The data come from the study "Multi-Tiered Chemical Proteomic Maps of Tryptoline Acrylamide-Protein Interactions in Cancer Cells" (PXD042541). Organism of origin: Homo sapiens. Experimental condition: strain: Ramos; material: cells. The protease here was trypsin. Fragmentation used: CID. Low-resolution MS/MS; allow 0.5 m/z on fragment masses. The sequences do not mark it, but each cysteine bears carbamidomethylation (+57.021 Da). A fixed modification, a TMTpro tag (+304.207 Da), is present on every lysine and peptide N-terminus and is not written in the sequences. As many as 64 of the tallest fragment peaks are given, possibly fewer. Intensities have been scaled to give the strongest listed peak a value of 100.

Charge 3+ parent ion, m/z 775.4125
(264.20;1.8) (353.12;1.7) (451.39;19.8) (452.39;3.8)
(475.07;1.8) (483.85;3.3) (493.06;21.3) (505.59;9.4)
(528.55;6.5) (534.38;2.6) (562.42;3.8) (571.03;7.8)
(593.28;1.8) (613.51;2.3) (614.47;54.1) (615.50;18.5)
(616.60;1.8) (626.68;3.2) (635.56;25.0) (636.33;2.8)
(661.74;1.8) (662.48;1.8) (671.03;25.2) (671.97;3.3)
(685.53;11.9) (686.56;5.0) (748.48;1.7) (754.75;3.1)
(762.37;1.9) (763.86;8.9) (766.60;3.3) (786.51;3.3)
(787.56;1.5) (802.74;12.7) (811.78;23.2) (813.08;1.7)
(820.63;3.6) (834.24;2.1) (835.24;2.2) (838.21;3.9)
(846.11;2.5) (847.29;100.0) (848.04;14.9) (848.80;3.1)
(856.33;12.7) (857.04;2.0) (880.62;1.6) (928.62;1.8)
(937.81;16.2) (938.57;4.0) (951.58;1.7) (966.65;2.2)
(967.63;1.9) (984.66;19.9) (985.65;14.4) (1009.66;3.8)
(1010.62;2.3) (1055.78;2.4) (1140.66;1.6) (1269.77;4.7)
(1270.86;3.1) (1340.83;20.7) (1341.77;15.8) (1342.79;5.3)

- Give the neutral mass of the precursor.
  Result 2323.216 Da; calc: (m/z − 1.00728) × 3.

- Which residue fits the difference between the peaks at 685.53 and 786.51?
  The distance between the peaks is 100.98, which fits the residue mass of threonine (T), 101.05.

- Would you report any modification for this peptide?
  No, there is none to report.

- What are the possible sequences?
  SAVGFNEMEAPTTAYK
P(correct): 99%
Next best: none close

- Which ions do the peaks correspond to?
  451.39 (y1); 452.39 (y1 iso1); 493.06 (y6^2); 505.59 (b7^2); 528.55 (y7^2); 534.38 (a3); 562.42 (b3); 571.03 (b8^2); 614.47 (y2); 615.50 (y2 iso1); 635.56 (b9^2); 671.03 (b10^2); 685.53 (y3); 686.56 (y3 iso1); 766.60 (b5); 786.51 (y4); 787.56 (y4 iso1); 811.78 (b13-18^2); 820.63 (b13^2); 847.29 (b14-18^2); 856.33 (b14^2); 880.62 (b6); 937.81 (b15^2); 966.65 (y6-18); 984.66 (y6); 985.65 (y6 iso1); 1009.66 (b7); 1010.62 (b7 iso1); 1055.78 (y7); 1140.66 (b8); 1269.77 (b9); 1270.86 (b9 iso1); 1340.83 (b10); 1341.77 (b10 iso1)